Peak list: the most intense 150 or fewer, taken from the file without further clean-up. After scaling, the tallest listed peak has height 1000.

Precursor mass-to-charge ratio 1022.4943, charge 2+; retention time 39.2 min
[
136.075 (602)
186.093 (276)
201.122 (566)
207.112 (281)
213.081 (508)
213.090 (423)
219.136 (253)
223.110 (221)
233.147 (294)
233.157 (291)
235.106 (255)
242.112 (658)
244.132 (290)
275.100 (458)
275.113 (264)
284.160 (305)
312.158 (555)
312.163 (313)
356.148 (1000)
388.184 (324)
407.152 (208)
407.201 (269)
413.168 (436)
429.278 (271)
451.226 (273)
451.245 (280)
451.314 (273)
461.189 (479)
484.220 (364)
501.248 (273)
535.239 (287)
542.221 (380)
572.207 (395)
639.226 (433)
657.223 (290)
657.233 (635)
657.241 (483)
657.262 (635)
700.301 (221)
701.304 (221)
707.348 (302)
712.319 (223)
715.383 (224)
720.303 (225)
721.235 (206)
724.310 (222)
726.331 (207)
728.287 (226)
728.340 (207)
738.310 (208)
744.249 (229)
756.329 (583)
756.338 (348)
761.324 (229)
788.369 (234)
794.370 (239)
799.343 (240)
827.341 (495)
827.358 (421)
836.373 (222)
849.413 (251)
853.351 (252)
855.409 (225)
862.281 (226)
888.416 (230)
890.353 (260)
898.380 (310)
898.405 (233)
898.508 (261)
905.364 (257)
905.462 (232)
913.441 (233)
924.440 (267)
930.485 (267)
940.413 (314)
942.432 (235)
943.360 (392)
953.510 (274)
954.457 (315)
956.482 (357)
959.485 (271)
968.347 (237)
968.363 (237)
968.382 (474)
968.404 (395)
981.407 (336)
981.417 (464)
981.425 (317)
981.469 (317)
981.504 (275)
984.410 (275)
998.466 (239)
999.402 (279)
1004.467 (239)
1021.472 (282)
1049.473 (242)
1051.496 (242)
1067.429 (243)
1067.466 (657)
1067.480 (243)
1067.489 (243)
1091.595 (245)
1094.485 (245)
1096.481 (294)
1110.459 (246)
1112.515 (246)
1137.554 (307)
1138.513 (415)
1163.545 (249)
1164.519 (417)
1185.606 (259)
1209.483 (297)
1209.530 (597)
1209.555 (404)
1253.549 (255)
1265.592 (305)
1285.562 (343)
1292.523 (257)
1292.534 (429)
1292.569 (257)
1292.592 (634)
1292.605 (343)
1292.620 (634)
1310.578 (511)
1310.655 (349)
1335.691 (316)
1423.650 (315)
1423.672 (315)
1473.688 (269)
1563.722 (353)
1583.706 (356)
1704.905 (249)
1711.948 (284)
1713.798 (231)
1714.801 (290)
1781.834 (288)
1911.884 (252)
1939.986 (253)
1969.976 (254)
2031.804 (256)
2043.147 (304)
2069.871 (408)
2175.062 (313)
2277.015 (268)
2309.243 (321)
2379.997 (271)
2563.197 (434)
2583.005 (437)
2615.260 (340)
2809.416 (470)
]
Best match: DPVPEEGEDVAATISATETL (very likely)
Modified residues: none; Explained intensity: 12%; Bond coverage: 11 of 19; Protein: Tumor protein D52 (TPD52, P55327); Taxon: Homo sapiens; Measured neutral mass: 2042.974 Da; Residues the ladder does not order: D1-P2, P4-G7, S15-E18, T19-L20
Annotated peaks: y2 (233.147); b2 (213.090); b3 (312.158); b7 (724.310); b8 (853.351); b9 (968.382); b10 (1067.466); b11 (1138.513); b12 (1209.530); b13 (1310.578); b14 (1423.650); y17-H2O (1714.801); b13-H2O (1292.569); b16-H2O (1563.722); a3 (284.160)

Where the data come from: Taxon: Homo sapiens. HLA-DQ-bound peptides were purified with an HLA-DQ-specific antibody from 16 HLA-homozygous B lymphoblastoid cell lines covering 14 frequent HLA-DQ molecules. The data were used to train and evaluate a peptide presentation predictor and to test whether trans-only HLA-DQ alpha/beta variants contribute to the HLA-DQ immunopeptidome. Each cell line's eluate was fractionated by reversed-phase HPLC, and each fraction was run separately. The workflow contained no protease digestion step. MS instrument: TripleTOF 5600.